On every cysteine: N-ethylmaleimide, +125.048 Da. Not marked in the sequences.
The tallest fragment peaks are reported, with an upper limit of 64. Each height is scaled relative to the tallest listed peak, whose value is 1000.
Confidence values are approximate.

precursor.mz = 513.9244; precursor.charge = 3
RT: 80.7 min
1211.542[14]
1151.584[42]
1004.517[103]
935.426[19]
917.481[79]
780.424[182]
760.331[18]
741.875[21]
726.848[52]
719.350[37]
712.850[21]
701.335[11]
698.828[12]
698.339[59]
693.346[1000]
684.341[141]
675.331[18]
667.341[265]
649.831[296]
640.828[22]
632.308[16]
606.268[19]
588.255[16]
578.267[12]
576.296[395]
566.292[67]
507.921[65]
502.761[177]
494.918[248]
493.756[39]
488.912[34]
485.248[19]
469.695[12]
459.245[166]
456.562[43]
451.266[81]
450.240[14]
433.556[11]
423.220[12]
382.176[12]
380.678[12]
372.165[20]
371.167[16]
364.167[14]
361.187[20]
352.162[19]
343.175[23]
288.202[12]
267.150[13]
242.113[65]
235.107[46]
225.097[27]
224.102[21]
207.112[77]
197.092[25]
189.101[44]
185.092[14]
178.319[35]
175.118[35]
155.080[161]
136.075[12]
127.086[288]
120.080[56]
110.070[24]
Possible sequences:
* GPSFFSHLTDYLR (prob. 99%)
Modified residues: none; Theoretical neutral mass: 1538.7518 Da; Intensity explained: 88%; Bonds covered: 12 of 12; Precursor neutral mass: 1538.751 Da
Assigned peaks:
1211.542[14] [unknown]
1151.584[42] [y(9)+]
1004.517[103] [y(8)+]
935.426[19] [unknown]
917.481[79] [y(7)+]
780.424[182] [y(6)+]
760.331[18] [b(7)+]
741.875[21] [y(12)++]
726.848[52] [unknown]
719.350[37] [unknown]
712.850[21] [unknown]
701.335[11] [unknown]
698.828[12] [unknown]
698.339[59] [unknown]
693.346[1000] [y(11)++]
684.341[141] [y(11)-H2O++]
675.331[18] [unknown]
667.341[265] [y(5)+]
649.831[296] [y(10)++]
640.828[22] [y(10)-H2O++]
632.308[16] [unknown]
606.268[19] [unknown]
588.255[16] [unknown]
578.267[12] [unknown]
576.296[395] [y(9)++]
566.292[67] [y(4)+]
507.921[65] [prec-H2O+++]
502.761[177] [y(8)++]
494.918[248] [y(12)+++]
493.756[39] [y(8)-H2O++]
488.912[34] [unknown]
485.248[19] [int. FSHL]
469.695[12] [unknown]
459.245[166] [y(7)++]
456.562[43] [unknown]
451.266[81] [y(3)+]
450.240[14] [y(7)-H2O++]
433.556[11] [y(10)+++]
423.220[12] [unknown]
382.176[12] [int. SFF]
380.678[12] [b(7)++]
372.165[20] [int. FSH]
371.167[16] [b(4)-H2O+]
364.167[14] [int. SFF-H2O]
361.187[20] [unknown]
352.162[19] [unknown]
343.175[23] [unknown]
288.202[12] [y(2)+]
267.150[13] [unknown]
242.113[65] [b(3)+]
235.107[46] [int. SF]
225.097[27] [int. SH]
224.102[21] [b(3)-H2O+]
207.112[77] [int. SF-CO]
197.092[25] [unknown]
189.101[44] [unknown]
185.092[14] [int. PS]
178.319[35] [unknown]
175.118[35] [y(1)+]
155.080[161] [b(2)+]
136.075[12] [imm Y]
127.086[288] [a(2)+]
120.080[56] [imm F]
110.070[24] [imm H]

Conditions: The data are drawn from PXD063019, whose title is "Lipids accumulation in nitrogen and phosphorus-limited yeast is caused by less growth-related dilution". The study covers Yarrowia lipolytica and Rhodotorula toruloides. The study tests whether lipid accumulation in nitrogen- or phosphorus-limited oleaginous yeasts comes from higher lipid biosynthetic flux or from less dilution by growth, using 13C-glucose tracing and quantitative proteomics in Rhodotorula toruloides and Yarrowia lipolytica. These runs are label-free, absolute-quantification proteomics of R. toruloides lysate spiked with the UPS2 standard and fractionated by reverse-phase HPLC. Sample details: strain: IFO0880; material: cells; method: label-free data-dependent acquisition, Orbitrap Fusion Lumos. Cleaved with trypsin. Precursors were fragmented using HCD.